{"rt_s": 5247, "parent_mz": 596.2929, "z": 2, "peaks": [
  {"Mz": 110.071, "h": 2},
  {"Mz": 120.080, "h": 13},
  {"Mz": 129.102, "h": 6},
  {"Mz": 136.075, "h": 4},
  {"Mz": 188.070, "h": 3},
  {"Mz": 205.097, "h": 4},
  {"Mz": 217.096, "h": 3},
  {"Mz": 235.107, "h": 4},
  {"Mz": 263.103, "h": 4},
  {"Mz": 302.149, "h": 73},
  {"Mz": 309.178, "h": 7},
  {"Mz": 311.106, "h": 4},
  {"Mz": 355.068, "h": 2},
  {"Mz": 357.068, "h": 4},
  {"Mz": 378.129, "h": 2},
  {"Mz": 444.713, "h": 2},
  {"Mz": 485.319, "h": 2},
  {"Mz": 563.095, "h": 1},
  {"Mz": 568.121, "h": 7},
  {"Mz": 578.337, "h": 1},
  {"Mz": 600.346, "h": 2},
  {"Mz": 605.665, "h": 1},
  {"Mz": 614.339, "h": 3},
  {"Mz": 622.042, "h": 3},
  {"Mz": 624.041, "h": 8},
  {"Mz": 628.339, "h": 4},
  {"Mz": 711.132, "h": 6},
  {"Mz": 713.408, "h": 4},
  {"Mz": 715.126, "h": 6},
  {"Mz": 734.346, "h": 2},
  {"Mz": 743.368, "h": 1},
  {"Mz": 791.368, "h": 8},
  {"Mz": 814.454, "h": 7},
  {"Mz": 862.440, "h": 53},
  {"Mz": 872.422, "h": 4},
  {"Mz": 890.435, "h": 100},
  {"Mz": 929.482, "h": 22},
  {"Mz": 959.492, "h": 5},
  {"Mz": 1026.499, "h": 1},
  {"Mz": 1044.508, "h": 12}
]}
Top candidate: FDDTVRGVPW, 99%
Modified residues: none; Share of listed intensity explained: 79%; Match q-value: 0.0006; Source protein: Trefoil factor 1 (TFF1, P04155); Organism: Homo sapiens; Precursor neutral mass: 1190.571 Da
Peak assignments: 890.435 -> b8; 302.149 -> y2; 862.440 -> a8; 929.482 -> y8; 120.080 -> Imm-F; 1044.508 -> y9; 791.368 -> b7; 814.454 -> y7; 205.097 -> y1; 235.107 -> a2; 872.422 -> b8-H2O; 713.408 -> y6; 263.103 -> b2; 614.339 -> y5; 734.346 -> b6; 378.129 -> b3; 1026.499 -> y9-H2O

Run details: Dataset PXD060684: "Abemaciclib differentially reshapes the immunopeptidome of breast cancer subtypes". In terms of species, the sample is from Homo sapiens. Conditions of this sample: strain: CAMA-1; material: cell line; health: breast adenocarcinoma (HR+); treatment: abemaciclib. These peptides were analyzed without prior protease digestion. What were the spectra measured on? LTQ FT.